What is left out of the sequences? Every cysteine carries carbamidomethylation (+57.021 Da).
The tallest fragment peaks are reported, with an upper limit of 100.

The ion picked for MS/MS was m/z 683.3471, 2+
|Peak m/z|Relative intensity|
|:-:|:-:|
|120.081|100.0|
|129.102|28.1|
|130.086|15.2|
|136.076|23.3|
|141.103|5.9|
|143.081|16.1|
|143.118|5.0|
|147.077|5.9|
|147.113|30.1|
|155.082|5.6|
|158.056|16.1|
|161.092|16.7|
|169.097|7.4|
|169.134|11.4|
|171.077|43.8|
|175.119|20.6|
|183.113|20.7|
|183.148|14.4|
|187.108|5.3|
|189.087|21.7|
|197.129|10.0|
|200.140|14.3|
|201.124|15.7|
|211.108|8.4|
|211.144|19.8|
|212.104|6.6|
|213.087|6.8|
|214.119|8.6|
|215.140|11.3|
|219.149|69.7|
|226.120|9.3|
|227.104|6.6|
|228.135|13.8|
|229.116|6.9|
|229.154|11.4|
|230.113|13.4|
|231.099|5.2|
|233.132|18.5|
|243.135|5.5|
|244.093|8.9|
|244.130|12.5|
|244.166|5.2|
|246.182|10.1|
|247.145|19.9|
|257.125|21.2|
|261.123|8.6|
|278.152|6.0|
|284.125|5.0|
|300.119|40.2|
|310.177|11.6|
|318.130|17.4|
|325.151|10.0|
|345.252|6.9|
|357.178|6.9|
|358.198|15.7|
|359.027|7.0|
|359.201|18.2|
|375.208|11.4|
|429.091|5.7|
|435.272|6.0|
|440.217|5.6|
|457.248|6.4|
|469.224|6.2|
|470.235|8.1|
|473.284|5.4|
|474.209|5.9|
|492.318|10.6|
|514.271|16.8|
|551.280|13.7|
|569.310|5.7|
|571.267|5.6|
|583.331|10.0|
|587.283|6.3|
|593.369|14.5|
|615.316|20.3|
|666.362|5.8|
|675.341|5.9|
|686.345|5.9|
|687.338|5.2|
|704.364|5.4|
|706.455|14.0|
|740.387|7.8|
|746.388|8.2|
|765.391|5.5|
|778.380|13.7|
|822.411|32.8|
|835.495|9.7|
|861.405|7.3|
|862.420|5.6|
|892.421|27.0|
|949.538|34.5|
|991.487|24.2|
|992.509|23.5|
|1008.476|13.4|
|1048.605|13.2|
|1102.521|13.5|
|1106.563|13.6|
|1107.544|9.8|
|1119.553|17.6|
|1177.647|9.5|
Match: FVQVNYTGFYK (99%)
Explained intensity: 33%
Bonds covered: 9 of 10
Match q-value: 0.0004
Stretches of unproven order: F1-V2
Peak annotations: 120.081 immonium F; 129.102 y1-H2O; 130.086 y1-NH3; 136.076 immonium Y; 147.113 y1; 219.149 a2; 247.145 b2; 310.177 y2; 375.208 b3; 440.217 y3-NH3; 457.248 y3; 514.271 y4; 551.280 y9-H2O++; 615.316 y5; 778.380 y6; 892.421 y7; 991.487 y8; 1102.521 y9-NH3; 1119.553 y9

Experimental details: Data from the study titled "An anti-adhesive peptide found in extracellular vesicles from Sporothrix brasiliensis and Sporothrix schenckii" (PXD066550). The sample was sourced from Sporothrix sp. The proteins underwent trypsin digestion. Spectra were acquired by HCD fragmentation; the instrument was Orbitrap Exploris 480.